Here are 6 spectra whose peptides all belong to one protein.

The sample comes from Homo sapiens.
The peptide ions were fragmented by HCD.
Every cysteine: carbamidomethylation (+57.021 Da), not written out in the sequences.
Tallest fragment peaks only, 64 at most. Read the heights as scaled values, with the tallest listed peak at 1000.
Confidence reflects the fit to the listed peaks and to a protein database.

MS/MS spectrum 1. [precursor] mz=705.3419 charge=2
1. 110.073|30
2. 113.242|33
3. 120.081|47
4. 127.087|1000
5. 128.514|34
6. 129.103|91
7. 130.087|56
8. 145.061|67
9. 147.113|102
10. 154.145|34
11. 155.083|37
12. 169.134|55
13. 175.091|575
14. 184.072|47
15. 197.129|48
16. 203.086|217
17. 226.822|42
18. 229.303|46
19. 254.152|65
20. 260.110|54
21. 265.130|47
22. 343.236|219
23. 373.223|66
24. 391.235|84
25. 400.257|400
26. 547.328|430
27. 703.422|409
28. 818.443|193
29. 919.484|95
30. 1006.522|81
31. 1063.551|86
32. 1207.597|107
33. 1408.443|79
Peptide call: AMGSGSTDGVFGPVK [0.99]
Fragment assignments:
1. 110.073|30 [?]
2. 113.242|33 [?]
3. 120.081|47 [immonium F]
4. 127.087|1000 [int. GP-CO]
5. 128.514|34 [?]
6. 129.103|91 [y1-H2O]
7. 130.087|56 [y1-NH3]
8. 145.061|67 [int. GS]
9. 147.113|102 [y1]
10. 154.145|34 [?]
11. 155.083|37 [int. GP]
12. 169.134|55 [int. PV-CO]
13. 175.091|575 [a2]
14. 184.072|47 [?]
15. 197.129|48 [int. PV]
16. 203.086|217 [b2]
17. 226.822|42 [?]
18. 229.303|46 [?]
19. 254.152|65 [int. GPV]
20. 260.110|54 [b3]
21. 265.130|47 [?]
22. 343.236|219 [y3]
23. 373.223|66 [?]
24. 391.235|84 [?]
25. 400.257|400 [y4]
26. 547.328|430 [y5]
27. 703.422|409 [y7]
28. 818.443|193 [y8]
29. 919.484|95 [y9]
30. 1006.522|81 [y10]
31. 1063.551|86 [y11]
32. 1207.597|107 [y13]
33. 1408.443|79 [?]

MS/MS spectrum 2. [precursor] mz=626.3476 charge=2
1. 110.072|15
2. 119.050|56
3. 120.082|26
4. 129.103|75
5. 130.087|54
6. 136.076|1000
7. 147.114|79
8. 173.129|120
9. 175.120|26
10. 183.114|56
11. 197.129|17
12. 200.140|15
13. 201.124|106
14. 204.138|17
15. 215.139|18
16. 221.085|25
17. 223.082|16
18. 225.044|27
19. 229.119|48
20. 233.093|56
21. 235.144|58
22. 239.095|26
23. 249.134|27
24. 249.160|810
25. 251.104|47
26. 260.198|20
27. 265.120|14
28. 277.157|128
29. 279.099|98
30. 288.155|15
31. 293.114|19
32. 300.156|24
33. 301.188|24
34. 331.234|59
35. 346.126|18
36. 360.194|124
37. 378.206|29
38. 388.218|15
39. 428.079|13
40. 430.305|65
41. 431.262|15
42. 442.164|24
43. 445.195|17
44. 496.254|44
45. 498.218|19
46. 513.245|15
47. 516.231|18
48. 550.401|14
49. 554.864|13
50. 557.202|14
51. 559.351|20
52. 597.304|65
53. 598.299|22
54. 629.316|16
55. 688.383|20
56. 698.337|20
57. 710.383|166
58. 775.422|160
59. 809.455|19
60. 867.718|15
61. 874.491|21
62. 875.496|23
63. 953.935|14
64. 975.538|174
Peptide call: YITVSEEVALK [0.99]
Fragment assignments:
1. 110.072|15 [?]
2. 119.050|56 [?]
3. 120.082|26 [?]
4. 129.103|75 [y1-H2O]
5. 130.087|54 [y1-NH3]
6. 136.076|1000 [immonium Y]
7. 147.114|79 [y1]
8. 173.129|120 [int. TV-CO]
9. 175.120|26 [?]
10. 183.114|56 [int. TV-H2O]
11. 197.129|17 [int. IT-H2O]
12. 200.140|15 [?]
13. 201.124|106 [int. TV]
14. 204.138|17 [?]
15. 215.139|18 [int. IT]
16. 221.085|25 [?]
17. 223.082|16 [?]
18. 225.044|27 [?]
19. 229.119|48 [int. EV]
20. 233.093|56 [?]
21. 235.144|58 [?]
22. 239.095|26 [?]
23. 249.134|27 [?]
24. 249.160|810 [a2]
25. 251.104|47 [?]
26. 260.198|20 [y2]
27. 265.120|14 [?]
28. 277.157|128 [b2]
29. 279.099|98 [?]
30. 288.155|15 [int. TVS]
31. 293.114|19 [?]
32. 300.156|24 [int. EVA]
33. 301.188|24 [?]
34. 331.234|59 [y3]
35. 346.126|18 [int. SEE]
36. 360.194|124 [b3-H2O]
37. 378.206|29 [b3]
38. 388.218|15 [y7^2+]
39. 428.079|13 [?]
40. 430.305|65 [y4]
41. 431.262|15 [?]
42. 442.164|24 [?]
43. 445.195|17 [int. VSEE]
44. 496.254|44 [?]
45. 498.218|19 [?]
46. 513.245|15 [?]
47. 516.231|18 [?]
48. 550.401|14 [?]
49. 554.864|13 [?]
50. 557.202|14 [?]
51. 559.351|20 [y5]
52. 597.304|65 [?]
53. 598.299|22 [?]
54. 629.316|16 [?]
55. 688.383|20 [y6]
56. 698.337|20 [?]
57. 710.383|166 [?]
58. 775.422|160 [y7]
59. 809.455|19 [?]
60. 867.718|15 [?]
61. 874.491|21 [y8]
62. 875.496|23 [y8 M+1]
63. 953.935|14 [?]
64. 975.538|174 [y9]

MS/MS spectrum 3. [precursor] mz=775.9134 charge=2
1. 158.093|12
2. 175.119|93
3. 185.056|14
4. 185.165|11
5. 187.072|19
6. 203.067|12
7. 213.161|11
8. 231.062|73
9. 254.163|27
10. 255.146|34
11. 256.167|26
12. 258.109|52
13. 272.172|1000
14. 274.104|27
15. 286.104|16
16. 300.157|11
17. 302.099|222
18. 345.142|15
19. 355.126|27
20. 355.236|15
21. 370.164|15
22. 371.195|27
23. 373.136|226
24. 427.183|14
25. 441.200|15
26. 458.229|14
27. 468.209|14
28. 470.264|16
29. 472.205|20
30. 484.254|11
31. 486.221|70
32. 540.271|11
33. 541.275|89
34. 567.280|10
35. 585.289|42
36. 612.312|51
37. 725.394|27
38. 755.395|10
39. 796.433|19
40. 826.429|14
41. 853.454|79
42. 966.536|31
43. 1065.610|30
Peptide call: DDAAIVLGALAGPDPR [0.99]
Fragment assignments:
1. 158.093|12 [y1-NH3]
2. 175.119|93 [y1]
3. 185.056|14 [?]
4. 185.165|11 [int. IV-CO]
5. 187.072|19 [int. DA]
6. 203.067|12 [a2]
7. 213.161|11 [int. IV]
8. 231.062|73 [b2]
9. 254.163|27 [y2-H2O]
10. 255.146|34 [y2-NH3]
11. 256.167|26 [int. AAI]
12. 258.109|52 [int. DAA]
13. 272.172|1000 [y2]
14. 274.104|27 [a3]
15. 286.104|16 [?]
16. 300.157|11 [?]
17. 302.099|222 [b3]
18. 345.142|15 [a4]
19. 355.126|27 [b4-H2O]
20. 355.236|15 [int. AAIV]
21. 370.164|15 [?]
22. 371.195|27 [int. DAAI]
23. 373.136|226 [b4]
24. 427.183|14 [?]
25. 441.200|15 [?]
26. 458.229|14 [a5]
27. 468.209|14 [b5-H2O]
28. 470.264|16 [?]
29. 472.205|20 [?]
30. 484.254|11 [y4]
31. 486.221|70 [b5]
32. 540.271|11 [?]
33. 541.275|89 [y5]
34. 567.280|10 [b6-H2O]
35. 585.289|42 [b6]
36. 612.312|51 [y6]
37. 725.394|27 [y7]
38. 755.395|10 [b8]
39. 796.433|19 [y8]
40. 826.429|14 [b9]
41. 853.454|79 [y9]
42. 966.536|31 [y10]
43. 1065.610|30 [y11]

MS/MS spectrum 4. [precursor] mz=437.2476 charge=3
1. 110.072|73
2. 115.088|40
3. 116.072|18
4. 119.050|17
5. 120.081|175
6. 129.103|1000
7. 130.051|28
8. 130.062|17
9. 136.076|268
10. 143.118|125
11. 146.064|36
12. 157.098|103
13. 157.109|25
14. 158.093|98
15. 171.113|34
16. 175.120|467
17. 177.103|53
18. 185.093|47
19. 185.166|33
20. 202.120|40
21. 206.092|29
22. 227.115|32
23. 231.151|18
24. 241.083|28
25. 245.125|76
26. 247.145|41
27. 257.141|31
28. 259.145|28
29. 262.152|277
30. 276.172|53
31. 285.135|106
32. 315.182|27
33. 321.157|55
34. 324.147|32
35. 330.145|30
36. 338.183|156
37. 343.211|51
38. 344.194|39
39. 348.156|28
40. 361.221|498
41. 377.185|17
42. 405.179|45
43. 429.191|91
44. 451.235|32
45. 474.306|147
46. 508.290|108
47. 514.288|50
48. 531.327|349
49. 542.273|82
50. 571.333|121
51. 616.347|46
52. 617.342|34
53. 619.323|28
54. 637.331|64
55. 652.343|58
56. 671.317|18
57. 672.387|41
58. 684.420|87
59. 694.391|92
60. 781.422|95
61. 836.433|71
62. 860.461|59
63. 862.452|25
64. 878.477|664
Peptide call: VGFKPSYGLVSR [0.99]
Fragment assignments:
1. 110.072|73 [?]
2. 115.088|40 [?]
3. 116.072|18 [?]
4. 119.050|17 [?]
5. 120.081|175 [immonium F]
6. 129.103|1000 [a2]
7. 130.051|28 [?]
8. 130.062|17 [?]
9. 136.076|268 [immonium Y]
10. 143.118|125 [int. GL-CO]
11. 146.064|36 [?]
12. 157.098|103 [b2]
13. 157.109|25 [y1-H2O]
14. 158.093|98 [y1-NH3]
15. 171.113|34 [int. GL]
16. 175.120|467 [y1]
17. 177.103|53 [?]
18. 185.093|47 [int. PS]
19. 185.166|33 [?]
20. 202.120|40 [?]
21. 206.092|29 [?]
22. 227.115|32 [?]
23. 231.151|18 [?]
24. 241.083|28 [?]
25. 245.125|76 [y2-NH3]
26. 247.145|41 [?]
27. 257.141|31 [?]
28. 259.145|28 [?]
29. 262.152|277 [y2]
30. 276.172|53 [a3]
31. 285.135|106 [?]
32. 315.182|27 [?]
33. 321.157|55 [?]
34. 324.147|32 [?]
35. 330.145|30 [int. PSY-H2O]
36. 338.183|156 [?]
37. 343.211|51 [y3-H2O]
38. 344.194|39 [y3-NH3]
39. 348.156|28 [int. PSY]
40. 361.221|498 [y3]
41. 377.185|17 [?]
42. 405.179|45 [int. PSYG]
43. 429.191|91 [?]
44. 451.235|32 [?]
45. 474.306|147 [y4]
46. 508.290|108 [?]
47. 514.288|50 [?]
48. 531.327|349 [y5]
49. 542.273|82 [?]
50. 571.333|121 [?]
51. 616.347|46 [b6]
52. 617.342|34 [?]
53. 619.323|28 [?]
54. 637.331|64 [?]
55. 652.343|58 [?]
56. 671.317|18 [?]
57. 672.387|41 [?]
58. 684.420|87 [?]
59. 694.391|92 [y6]
60. 781.422|95 [y7]
61. 836.433|71 [b8]
62. 860.461|59 [y8-H2O]
63. 862.452|25 [?]
64. 878.477|664 [y8]

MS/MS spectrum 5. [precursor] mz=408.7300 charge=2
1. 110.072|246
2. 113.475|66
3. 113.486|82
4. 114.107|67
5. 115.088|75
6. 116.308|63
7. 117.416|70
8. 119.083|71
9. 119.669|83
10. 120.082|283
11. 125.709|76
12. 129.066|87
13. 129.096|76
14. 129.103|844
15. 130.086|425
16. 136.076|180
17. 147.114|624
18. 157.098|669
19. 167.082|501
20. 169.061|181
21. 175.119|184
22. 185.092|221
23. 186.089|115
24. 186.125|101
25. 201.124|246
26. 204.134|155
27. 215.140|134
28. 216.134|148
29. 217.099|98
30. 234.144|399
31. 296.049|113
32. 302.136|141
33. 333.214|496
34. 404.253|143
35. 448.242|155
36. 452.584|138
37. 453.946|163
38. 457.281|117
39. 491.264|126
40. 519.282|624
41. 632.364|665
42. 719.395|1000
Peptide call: PSLADVSK [0.90]
Fragment assignments:
1. 110.072|246 [?]
2. 113.475|66 [?]
3. 113.486|82 [?]
4. 114.107|67 [?]
5. 115.088|75 [?]
6. 116.308|63 [?]
7. 117.416|70 [?]
8. 119.083|71 [?]
9. 119.669|83 [?]
10. 120.082|283 [?]
11. 125.709|76 [?]
12. 129.066|87 [?]
13. 129.096|76 [?]
14. 129.103|844 [y1-H2O]
15. 130.086|425 [y1-NH3]
16. 136.076|180 [?]
17. 147.114|624 [y1]
18. 157.098|669 [a2]
19. 167.082|501 [b2-H2O]
20. 169.061|181 [?]
21. 175.119|184 [?]
22. 185.092|221 [b2]
23. 186.089|115 [?]
24. 186.125|101 [?]
25. 201.124|246 [int. SL]
26. 204.134|155 [?]
27. 215.140|134 [?]
28. 216.134|148 [y2-H2O]
29. 217.099|98 [?]
30. 234.144|399 [y2]
31. 296.049|113 [?]
32. 302.136|141 [int. DVS]
33. 333.214|496 [y3]
34. 404.253|143 [?]
35. 448.242|155 [y4]
36. 452.584|138 [?]
37. 453.946|163 [?]
38. 457.281|117 [?]
39. 491.264|126 [?]
40. 519.282|624 [y5]
41. 632.364|665 [y6]
42. 719.395|1000 [y7]

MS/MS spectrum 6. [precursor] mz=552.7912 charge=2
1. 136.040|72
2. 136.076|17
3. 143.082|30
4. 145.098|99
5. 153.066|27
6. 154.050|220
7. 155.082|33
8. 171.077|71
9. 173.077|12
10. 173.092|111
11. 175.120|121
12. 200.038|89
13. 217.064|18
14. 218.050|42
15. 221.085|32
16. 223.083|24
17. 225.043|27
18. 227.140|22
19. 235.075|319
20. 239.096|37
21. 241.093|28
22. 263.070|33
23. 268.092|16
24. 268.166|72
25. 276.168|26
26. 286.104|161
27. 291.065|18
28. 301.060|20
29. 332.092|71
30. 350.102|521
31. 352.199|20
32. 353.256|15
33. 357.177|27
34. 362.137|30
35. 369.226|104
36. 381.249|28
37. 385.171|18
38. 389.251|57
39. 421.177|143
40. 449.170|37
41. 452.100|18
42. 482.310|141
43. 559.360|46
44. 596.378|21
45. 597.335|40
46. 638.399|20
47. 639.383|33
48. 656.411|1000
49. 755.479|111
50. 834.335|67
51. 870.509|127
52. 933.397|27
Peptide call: SM(+15.99)DVPGILTR [0.99]
Fragment assignments:
1. 136.040|72 [?]
2. 136.076|17 [?]
3. 143.082|30 [?]
4. 145.098|99 [?]
5. 153.066|27 [?]
6. 154.050|220 [?]
7. 155.082|33 [int. PG]
8. 171.077|71 [b2-CH4SO]
9. 173.077|12 [?]
10. 173.092|111 [?]
11. 175.120|121 [y1]
12. 200.038|89 [?]
13. 217.064|18 [b2-H2O]
14. 218.050|42 [?]
15. 221.085|32 [?]
16. 223.083|24 [?]
17. 225.043|27 [?]
18. 227.140|22 [?]
19. 235.075|319 [b2]
20. 239.096|37 [?]
21. 241.093|28 [?]
22. 263.070|33 [int. M(+15.99)D]
23. 268.092|16 [?]
24. 268.166|72 [int. PGI]
25. 276.168|26 [y2]
26. 286.104|161 [b3-CH4SO]
27. 291.065|18 [?]
28. 301.060|20 [?]
29. 332.092|71 [b3-H2O]
30. 350.102|521 [b3]
31. 352.199|20 [?]
32. 353.256|15 [?]
33. 357.177|27 [?]
34. 362.137|30 [int. M(+15.99)DV]
35. 369.226|104 [?]
36. 381.249|28 [int. PGIL]
37. 385.171|18 [b4-CH4SO]
38. 389.251|57 [y3]
39. 421.177|143 [a4]
40. 449.170|37 [b4]
41. 452.100|18 [?]
42. 482.310|141 [?]
43. 559.360|46 [y5]
44. 596.378|21 [?]
45. 597.335|40 [?]
46. 638.399|20 [y6-H2O]
47. 639.383|33 [y6-NH3]
48. 656.411|1000 [y6]
49. 755.479|111 [y7]
50. 834.335|67 [?]
51. 870.509|127 [y8]
52. 933.397|27 [?]

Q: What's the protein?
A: Glutamyl-tRNA(Gln) amidotransferase subunit A, mitochondrial (QRSL1, Q9H0R6).

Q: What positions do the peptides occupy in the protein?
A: YITVSEEVALK (40-50), AMGSGSTDGVFGPVK (125-139), VGFKPSYGLVSR (206-217), SMDVPGILTR (226-235), DDAAIVLGALAGPDPR (238-253), PSLADVSK (269-276).

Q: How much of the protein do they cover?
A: Together they cover 72 out of 528 residues (14%).